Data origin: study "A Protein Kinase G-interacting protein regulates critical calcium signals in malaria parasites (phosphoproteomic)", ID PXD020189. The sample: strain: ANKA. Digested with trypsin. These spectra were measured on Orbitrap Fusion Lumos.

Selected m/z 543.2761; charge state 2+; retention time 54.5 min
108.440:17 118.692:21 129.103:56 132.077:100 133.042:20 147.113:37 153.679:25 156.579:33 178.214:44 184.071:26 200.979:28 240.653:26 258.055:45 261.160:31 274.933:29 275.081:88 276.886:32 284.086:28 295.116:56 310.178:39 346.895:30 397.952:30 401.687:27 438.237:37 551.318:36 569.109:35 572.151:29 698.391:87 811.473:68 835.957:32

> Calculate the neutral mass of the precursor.
A neutral mass of 1084.538 Da follows from (m/z − 1.00728) × 2.

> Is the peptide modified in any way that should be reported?
Yes, list carbamidomethylation on C2.

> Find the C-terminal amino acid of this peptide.
Lysine, K.

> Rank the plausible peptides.
NC(+57.02)LFLQYK
Probability: 99%

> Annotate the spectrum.
129.103: y1-18; 133.042: imm. C(cam); 147.113: y1; 258.055: b2-17; 275.081: b2; 310.178: y2; 438.237: y3; 551.318: y4; 698.391: y5; 811.473: y6

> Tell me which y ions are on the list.
y1, y2, y3, y4, y5 and y6.

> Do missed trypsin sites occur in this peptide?
There are none.

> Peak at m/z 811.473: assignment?
The ion at m/z 811.473 is y6, corresponding to the last 6 residues (LFLQYK), charge 1+.